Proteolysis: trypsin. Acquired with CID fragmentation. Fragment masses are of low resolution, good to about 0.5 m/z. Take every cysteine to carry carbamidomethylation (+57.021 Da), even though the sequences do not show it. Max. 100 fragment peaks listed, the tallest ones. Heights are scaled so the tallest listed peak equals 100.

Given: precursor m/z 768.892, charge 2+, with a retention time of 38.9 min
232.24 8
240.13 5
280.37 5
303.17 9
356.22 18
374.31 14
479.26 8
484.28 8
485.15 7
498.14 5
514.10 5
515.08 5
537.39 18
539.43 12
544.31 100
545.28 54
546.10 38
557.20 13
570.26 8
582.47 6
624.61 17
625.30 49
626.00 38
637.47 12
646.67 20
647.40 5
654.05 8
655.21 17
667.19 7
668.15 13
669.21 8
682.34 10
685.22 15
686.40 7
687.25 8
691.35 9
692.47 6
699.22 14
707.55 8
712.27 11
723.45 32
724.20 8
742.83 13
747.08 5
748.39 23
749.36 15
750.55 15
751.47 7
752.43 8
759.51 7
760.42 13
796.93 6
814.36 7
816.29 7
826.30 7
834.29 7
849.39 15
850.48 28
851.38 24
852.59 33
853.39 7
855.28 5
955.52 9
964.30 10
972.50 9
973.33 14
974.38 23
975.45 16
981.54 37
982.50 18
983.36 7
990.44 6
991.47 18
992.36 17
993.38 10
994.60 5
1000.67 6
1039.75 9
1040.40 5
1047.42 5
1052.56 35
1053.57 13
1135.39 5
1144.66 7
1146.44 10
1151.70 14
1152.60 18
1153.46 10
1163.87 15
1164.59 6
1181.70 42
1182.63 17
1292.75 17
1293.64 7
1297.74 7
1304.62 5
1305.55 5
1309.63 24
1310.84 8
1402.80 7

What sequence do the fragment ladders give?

Precursor record: m/z 768.892 | charge 2+ | neutral mass 1535.769 Da.

Series: y; read from: C-terminus; start: water plus a proton (19.018):
y? 240.13: +221.11 = a gap, not read here
y? 374.31: +134.18 = a gap, not read here
y? 537.39: +163.08 = Y
y? 723.45: +186.06 = W
y? 852.59: +129.14 = E
y? 981.54: +128.95 = E
y? 1052.56: +71.02 = A
y? 1181.70: +129.14 = E
y? 1309.63: +127.93 = K/Q
The last y ion falls 227.15 short of MH+, which corresponds to a gap consistent with A + R, or K/Q + V, or L/I + N

b series, read from the N-terminus, beginning at a proton (1.007):
b? 356.22: +355.21 = a gap, not read here
b? 685.22: +329.00 = a gap, not read here
b? 814.36: +129.14 = E
b? 1297.74: +483.38 = a gap, not read here
Subtracting water and the last b ion from MH+: 221.03 = a gap, not read here

Partial sequence: [227.15](K/Q)EAEEWY[134.18][221.11].

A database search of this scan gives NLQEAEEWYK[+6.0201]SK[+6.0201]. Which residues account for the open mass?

Gap 227.15 -> NL (227.127)
Gap 134.18 -> K[+6.0201] (134.115)
Gap 221.11 -> SK[+6.0201] (221.147)
Its calculated mass is 1535.766 Da, and the precursor gives 1535.769.

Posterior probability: 99%
Matched peaks: 240.13 -> y2; 356.22 -> b3; 374.31 -> y3; 537.39 -> y4; 685.22 -> b6; 686.40 -> b6 13C; 723.45 -> y5; 814.36 -> b7; 852.59 -> y6; 972.50 -> a8; 981.54 -> y7; 982.50 -> y7 13C; 1052.56 -> y8; 1053.57 -> y8 13C; 1146.44 -> b9-NH3; 1164.59 -> y9-NH3; 1181.70 -> y9; 1182.63 -> y9 13C; 1297.74 -> b10; 1309.63 -> y10